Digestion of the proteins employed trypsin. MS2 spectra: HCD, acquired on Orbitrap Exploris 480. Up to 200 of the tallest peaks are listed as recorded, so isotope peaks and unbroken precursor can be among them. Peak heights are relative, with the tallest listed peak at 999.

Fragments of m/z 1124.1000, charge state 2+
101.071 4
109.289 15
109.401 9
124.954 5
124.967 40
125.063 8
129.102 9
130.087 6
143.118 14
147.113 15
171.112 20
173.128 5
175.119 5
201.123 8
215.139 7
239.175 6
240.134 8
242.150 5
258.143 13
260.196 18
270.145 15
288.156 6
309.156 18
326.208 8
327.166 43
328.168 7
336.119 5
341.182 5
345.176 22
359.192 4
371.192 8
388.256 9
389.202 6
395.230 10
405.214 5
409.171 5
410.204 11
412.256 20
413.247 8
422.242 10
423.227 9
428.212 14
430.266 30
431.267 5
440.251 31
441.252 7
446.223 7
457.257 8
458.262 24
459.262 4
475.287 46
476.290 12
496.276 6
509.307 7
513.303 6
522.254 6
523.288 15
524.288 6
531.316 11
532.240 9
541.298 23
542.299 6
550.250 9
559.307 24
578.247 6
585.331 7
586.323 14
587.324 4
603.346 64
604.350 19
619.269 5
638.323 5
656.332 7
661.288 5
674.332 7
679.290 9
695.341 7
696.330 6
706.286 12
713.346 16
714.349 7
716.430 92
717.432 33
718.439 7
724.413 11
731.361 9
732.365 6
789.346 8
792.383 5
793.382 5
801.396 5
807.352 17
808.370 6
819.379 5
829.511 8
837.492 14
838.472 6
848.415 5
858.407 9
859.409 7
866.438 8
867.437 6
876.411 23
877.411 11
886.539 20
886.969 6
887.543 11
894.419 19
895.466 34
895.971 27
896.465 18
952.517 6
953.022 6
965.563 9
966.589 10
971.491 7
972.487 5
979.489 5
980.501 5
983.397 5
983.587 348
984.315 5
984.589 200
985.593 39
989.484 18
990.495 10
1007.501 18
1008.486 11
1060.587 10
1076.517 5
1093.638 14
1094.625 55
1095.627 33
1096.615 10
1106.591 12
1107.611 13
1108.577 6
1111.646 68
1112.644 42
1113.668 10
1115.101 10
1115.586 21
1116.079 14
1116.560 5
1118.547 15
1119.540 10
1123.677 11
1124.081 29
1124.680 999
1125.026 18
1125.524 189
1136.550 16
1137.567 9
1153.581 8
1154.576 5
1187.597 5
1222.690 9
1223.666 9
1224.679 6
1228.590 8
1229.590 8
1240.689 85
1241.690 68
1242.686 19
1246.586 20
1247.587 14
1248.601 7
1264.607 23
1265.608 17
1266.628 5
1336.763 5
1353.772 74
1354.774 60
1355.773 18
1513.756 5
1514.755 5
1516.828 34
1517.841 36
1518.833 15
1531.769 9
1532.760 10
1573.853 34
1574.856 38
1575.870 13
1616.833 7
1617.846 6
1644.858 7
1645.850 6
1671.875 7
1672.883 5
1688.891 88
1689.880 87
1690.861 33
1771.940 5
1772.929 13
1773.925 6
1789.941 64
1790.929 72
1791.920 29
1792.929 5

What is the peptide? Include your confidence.
GLSSLTN[+0.9840]GYLEQPGIIQSQLK
Reliability: 99%

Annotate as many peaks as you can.
101.071 imm. Q
129.102 y1-H2O
130.087 y1-NH3
143.118 a2
147.113 y1
171.112 b2
173.128 internal LS-CO
201.123 internal LS
215.139 internal LT
240.134 b3-H2O
242.150 internal IQ
258.143 b3
260.196 y2
270.145 internal LSS-H2O
288.156 internal LSS
327.166 b4-H2O
328.168 b4-H2O 13C
336.119 internal N[+0.9840]GY
345.176 b4
371.192 internal LEQ
388.256 y3
389.202 internal SSLT
412.256 internal GIIQ
430.266 a5
431.267 a5 13C
440.251 b5-H2O
441.252 b5-H2O 13C
458.262 b5
459.262 b5 13C
475.287 y4
476.290 y4 13C
509.307 internal PGIIQ
531.316 a6
541.298 b6-H2O
542.299 b6-H2O 13C
559.307 b6
585.331 y5-H2O
586.323 y5-NH3
587.324 y5-NH3 13C
603.346 y5
604.350 y5 13C
656.332 b7-H2O
674.332 b7
713.346 b8-H2O
714.349 b8-H2O 13C
716.430 y6
717.432 y6 13C
718.439 y6 13C2
731.361 b8
732.365 b8 13C
829.511 y7
876.411 b9-H2O
877.411 b9-H2O 13C
886.539 y8
886.969 y16-NH3++
887.543 y8 13C
894.419 b9
895.466 y16++
895.971 y16++ 13C
896.465 y16++ 13C2
965.563 y9-H2O
983.587 y9
984.589 y9 13C
985.593 y9 13C2
989.484 b10-H2O
990.495 b10-H2O 13C
1007.501 b10
1093.638 y10-H2O
1094.625 y10-NH3
1095.627 y10-NH3 13C
1111.646 y10
1112.644 y10 13C
1115.101 precursor-H2O++
1115.586 precursor-NH3++
1116.079 precursor-NH3++ 13C
1118.547 b11-H2O
1136.550 b11
1222.690 y11-H2O
1223.666 y11-NH3
1224.679 y11-NH3 13C
1240.689 y11
1241.690 y11 13C
1242.686 y11 13C2
1246.586 b12-H2O
1247.587 b12-H2O 13C
1248.601 b12-H2O 13C2
1264.607 b12
1265.608 b12 13C
1336.763 y12-NH3
1353.772 y12
1354.774 y12 13C
1355.773 y12 13C2
1513.756 b15-H2O
1514.755 b15-H2O 13C
1516.828 y13
1517.841 y13 13C
1518.833 y13 13C2
1531.769 b15
1532.760 b15 13C
1573.853 y14
1574.856 y14 13C
1575.870 y14 13C2
1644.858 b16
1645.850 b16 13C
1671.875 y15-NH3
1672.883 y15-NH3 13C
1688.891 y15
1771.940 y16-H2O
1772.929 b17
1773.925 b17 13C
1789.941 y16